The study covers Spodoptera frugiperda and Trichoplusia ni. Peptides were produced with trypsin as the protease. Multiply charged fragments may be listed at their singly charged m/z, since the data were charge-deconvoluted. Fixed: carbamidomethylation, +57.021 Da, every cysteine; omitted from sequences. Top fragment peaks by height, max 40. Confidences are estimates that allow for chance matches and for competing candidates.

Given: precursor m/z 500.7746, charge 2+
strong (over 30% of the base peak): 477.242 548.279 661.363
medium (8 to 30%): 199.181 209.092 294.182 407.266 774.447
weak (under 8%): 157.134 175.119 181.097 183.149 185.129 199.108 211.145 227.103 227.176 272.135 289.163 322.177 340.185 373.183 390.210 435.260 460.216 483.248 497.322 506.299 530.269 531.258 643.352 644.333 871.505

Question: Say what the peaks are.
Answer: y1 at 175.119, y2 at 289.163, y3 at 390.210, y4 at 477.242, y5 at 548.279, y6 at 661.363, y7 at 774.447, y8 at 871.505, b2 at 227.103, b3 at 340.185, y2-NH3 at 272.135, y3-NH3 at 373.183, y4-NH3 at 460.216, y5-H2O at 530.269, y5-NH3 at 531.258, y6-H2O at 643.352, y6-NH3 at 644.333, b2-H2O at 209.092, b3-H2O at 322.177, b4-H2O at 435.260, b5-H2O at 506.299, a2 at 199.108, int IA-CO at 157.134, int PI-CO at 183.149, int IA at 185.129, int II-CO at 199.181, int PI at 211.145, int II at 227.176

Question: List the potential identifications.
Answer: EPIIASTNR, probability 0.99